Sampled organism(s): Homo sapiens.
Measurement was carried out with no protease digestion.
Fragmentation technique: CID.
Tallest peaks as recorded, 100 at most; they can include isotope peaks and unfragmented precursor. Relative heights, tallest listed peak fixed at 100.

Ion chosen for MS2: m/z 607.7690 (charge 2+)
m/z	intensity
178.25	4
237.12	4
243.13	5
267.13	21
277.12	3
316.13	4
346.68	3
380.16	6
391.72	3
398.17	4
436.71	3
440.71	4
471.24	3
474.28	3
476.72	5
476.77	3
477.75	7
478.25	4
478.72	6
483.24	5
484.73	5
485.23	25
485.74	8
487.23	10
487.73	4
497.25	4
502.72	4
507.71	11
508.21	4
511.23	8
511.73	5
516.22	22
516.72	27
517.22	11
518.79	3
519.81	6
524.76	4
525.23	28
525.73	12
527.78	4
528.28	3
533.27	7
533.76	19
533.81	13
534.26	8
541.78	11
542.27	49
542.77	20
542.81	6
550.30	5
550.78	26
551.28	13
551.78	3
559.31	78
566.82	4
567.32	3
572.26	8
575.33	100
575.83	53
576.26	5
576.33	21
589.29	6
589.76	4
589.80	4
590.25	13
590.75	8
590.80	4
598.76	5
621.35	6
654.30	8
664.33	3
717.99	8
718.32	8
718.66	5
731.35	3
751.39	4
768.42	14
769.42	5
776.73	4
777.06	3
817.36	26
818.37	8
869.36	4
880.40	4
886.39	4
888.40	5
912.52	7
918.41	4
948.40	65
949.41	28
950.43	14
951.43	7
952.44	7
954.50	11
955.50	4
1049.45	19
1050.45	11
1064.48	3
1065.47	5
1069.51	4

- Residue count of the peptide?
  Peptide length = 9 residues.

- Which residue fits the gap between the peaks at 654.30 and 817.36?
  gap=163.06; residue=tyrosine (Y); residue mass=163.06

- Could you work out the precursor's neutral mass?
  M = (m/z − 1.00728) × 2 = 1213.523 Da.

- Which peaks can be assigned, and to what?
  267.13  y2
380.16  y3-H2O
398.17  y3
483.24  b3
516.22  b8-H2O²⁺
516.72  b8-NH3²⁺
517.22  b8-NH3²⁺+i
525.23  b8²⁺
525.73  b8²⁺+i
598.76  p-H2O²⁺
654.30  b5
817.36  b6
818.37  b6+i
888.40  y7
948.40  b7
949.41  b7+i
1049.45  b8
1050.45  b8+i

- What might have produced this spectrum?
  YYRGNYMTF (almost certain, 99%)

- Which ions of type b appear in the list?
  b3, b5, b6, b7 and b8.

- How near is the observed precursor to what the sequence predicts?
  theoretical_mz=607.7686; error=+0.7 ppm.